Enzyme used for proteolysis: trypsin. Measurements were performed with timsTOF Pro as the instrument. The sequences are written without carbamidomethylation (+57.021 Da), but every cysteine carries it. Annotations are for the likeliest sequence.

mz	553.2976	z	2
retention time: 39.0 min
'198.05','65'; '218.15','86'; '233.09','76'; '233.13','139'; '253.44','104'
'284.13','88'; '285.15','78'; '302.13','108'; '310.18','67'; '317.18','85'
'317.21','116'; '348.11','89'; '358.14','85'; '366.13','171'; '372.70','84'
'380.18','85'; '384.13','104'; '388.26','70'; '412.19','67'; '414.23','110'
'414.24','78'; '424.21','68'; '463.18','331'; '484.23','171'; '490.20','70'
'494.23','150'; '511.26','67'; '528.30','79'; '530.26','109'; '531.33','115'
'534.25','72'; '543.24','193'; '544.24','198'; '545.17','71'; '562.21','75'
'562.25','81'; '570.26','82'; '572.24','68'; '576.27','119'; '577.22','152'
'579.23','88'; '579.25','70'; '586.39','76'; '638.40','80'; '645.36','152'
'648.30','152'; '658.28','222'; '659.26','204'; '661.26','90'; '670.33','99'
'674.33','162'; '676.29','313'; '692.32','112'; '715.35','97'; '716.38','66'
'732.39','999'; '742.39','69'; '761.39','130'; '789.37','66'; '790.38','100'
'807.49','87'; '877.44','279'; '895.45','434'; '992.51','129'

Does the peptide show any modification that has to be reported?
No modifications to list.

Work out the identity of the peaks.
mz,ion
732.39,y_7
895.45,y_8
463.18,internal PYSD
676.29,internal PYSDVN
877.44,y_8-H2O
366.13,internal YSD
645.36,y_6
992.51,y_9
576.27,b_5
317.21,y_3
302.13,internal SDV
715.35,y_7-NH3
284.13,internal SDV-H2O
562.25,internal PYSDV
414.24,y_4-NH3
789.37,b_7

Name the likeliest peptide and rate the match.
IPYSDVNIGK
Conf.: 0.99